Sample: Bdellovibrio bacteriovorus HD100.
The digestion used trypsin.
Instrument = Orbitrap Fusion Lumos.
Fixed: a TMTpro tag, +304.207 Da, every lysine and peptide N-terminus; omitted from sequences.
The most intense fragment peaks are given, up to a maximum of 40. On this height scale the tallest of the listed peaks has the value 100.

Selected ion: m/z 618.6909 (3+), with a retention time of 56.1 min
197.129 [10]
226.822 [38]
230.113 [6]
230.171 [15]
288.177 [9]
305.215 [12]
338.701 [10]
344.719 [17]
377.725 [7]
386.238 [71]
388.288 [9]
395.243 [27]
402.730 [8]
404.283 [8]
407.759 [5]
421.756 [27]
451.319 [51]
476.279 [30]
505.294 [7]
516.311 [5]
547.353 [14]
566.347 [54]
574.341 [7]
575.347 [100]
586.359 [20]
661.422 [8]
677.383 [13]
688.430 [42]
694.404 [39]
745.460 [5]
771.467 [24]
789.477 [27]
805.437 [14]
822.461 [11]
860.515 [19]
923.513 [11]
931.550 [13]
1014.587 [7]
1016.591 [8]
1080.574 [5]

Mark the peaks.
* 451.319 = y1
* 566.347 = y2
* 694.404 = y3
* 822.461 = y4
* 923.513 = y5
* 476.279 = b2
* 575.347 = b3
* 688.430 = b4
* 789.477 = b5
* 860.515 = b6
* 931.550 = b7
* 677.383 = y3-NH3
* 338.701 = y3-H2O²⁺
* 805.437 = y4-NH3
* 402.730 = y4-H2O²⁺
* 771.467 = b5-H2O
* 1014.587 = b8-H2O
* 547.353 = a3
* 230.113 = internal TQ
* 305.215 = whole tag

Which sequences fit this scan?
GNVLTAATQQDK
Confidence: 0.99
Alternative assignments: nothing close